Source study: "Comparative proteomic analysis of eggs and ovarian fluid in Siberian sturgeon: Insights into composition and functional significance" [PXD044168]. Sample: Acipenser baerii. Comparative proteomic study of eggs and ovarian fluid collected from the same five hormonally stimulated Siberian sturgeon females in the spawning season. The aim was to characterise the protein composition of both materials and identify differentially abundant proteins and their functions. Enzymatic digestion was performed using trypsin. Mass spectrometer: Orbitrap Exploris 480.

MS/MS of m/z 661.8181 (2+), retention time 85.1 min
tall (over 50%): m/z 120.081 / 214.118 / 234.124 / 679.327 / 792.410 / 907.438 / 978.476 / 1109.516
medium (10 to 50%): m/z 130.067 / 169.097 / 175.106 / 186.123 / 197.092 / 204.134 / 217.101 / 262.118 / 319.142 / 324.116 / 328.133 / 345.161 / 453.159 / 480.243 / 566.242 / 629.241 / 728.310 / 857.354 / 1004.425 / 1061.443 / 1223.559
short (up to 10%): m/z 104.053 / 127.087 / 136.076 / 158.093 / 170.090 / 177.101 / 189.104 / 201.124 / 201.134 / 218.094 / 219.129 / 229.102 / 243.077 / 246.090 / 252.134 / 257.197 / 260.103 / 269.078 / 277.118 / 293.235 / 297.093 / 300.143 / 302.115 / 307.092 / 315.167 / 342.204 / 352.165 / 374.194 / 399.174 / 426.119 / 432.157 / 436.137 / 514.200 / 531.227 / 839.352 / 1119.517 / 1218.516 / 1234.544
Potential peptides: {"VNMADILLEC(mmts)R": 0.99}
Monoisotopic mass: 1321.6192 Da
Backbone bonds with an ion: 9 of 10
Measured neutral mass: 1321.622 Da
Residues the ladder does not order: C10-R11
Labelled peaks: 907.438 = y7 | 978.476 = y8 | 1109.516 = y9 | 214.118 = b2 | 679.327 = y5 | 792.410 = y6 | 566.242 = y4 | 324.116 = y2 | 1223.559 = y10 | 197.092 = b2-NH3 | 345.161 = b3 | 453.159 = y3 | 186.123 = a2 | 328.133 = b3-NH3 | 104.053 = imm(M) | 432.157 = internal NMAD | 246.090 = internal NM | 218.094 = internal NM-CO | 514.200 = b5-NH3 | 342.204 = internal DIL | 531.227 = b5 | 307.092 = y2-NH3 | 399.174 = b4-NH3 | 436.137 = y3-NH3 | 158.093 = y1-NH3
Another precursor seems to contribute: NFGFEVC(mmts)FEGK [z=2] - 204.134 = y2 | 262.118 = b2 | 319.142 = b3 | 480.243 = y4 | 629.241 = y5 | 728.310 = y6 | 857.354 = y7 | 1004.425 = y8 | 1061.443 = y9